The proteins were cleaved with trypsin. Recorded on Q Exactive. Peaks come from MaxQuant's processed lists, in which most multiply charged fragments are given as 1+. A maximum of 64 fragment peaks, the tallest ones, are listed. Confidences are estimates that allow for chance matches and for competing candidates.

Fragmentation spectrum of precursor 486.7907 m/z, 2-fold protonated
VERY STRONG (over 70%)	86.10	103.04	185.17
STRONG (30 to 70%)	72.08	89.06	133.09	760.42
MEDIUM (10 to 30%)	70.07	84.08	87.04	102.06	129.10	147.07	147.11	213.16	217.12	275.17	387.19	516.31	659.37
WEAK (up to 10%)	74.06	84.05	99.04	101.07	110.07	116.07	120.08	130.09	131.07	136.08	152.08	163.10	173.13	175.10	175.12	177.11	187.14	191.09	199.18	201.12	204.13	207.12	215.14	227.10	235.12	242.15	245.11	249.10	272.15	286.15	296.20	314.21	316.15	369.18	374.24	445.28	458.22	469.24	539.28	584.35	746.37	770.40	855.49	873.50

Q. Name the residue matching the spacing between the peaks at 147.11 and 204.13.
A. The residue matching the gap of 57.02 is glycine (G), residue mass 57.02.

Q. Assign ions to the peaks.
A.
immonium V: 72.08
immonium T: 74.06
immonium K-NH3: 84.08
immonium L/I: 86.10
y1-H2O: 129.10
y1-NH3: 130.09
y1: 147.11
a2: 185.17
internal LT-CO: 187.14
y2: 204.13
b2: 213.16
internal LT: 215.14
internal TE(me)-CO: 217.12
internal TE(me)-H2O: 227.10
internal AAV: 242.15
internal TE(me): 245.11
y3: 275.17
b3-H2O: 296.20
b3: 314.21
internal TE(me)A: 316.15
y4: 374.24
internal TE(me)AA: 387.19
y5: 445.28
y6: 516.31
y7: 659.37
y8: 760.42
y9-H2O: 855.49
y9: 873.50

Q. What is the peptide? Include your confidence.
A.
1. VLTE(me)AAVAGK | 90%